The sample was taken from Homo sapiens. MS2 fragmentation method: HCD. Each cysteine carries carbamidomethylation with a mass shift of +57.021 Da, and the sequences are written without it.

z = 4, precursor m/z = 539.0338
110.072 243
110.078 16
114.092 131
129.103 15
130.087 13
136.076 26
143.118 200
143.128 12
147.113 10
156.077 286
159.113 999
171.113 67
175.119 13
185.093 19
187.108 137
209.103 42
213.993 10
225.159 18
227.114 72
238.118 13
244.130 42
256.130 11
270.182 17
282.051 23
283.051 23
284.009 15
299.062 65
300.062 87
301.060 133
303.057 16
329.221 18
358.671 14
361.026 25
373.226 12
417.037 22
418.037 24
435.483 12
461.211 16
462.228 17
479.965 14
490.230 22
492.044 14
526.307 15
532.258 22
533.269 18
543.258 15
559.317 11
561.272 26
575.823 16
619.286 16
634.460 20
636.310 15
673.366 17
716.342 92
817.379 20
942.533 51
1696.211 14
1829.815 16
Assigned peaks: 156.077 (y1); 227.114 (y2); 461.211 (y4); 532.258 (y5); 619.286 (y6); 716.342 (y7); 358.671 (y7++); 817.379 (y8); 187.108 (b2); 244.130 (b3); 209.103 (y2-H2O); 159.113 (a2); 143.118 (internal-GI-CO); 171.113 (internal-GI); 185.093 (internal-PS); 238.118 (internal-PSA-H2O); 256.130 (internal-PSA); 270.182 (internal-VGI); 490.230 (internal-PSAAY); 561.272 (internal-PSAAYA); 110.072 (immonium H); 136.076 (immonium Y)
Peptide call: SVGIVTTTRVNHATPSAAYAH, probability 90%
PTMs: none
Theoretical neutral mass: 2152.1025 Da
Explained intensity: 71%
Protein: Alkaline phosphatase, tissue-nonspecific isozyme (ALPL, P05186)
Residues: 160-180
Species: Homo sapiens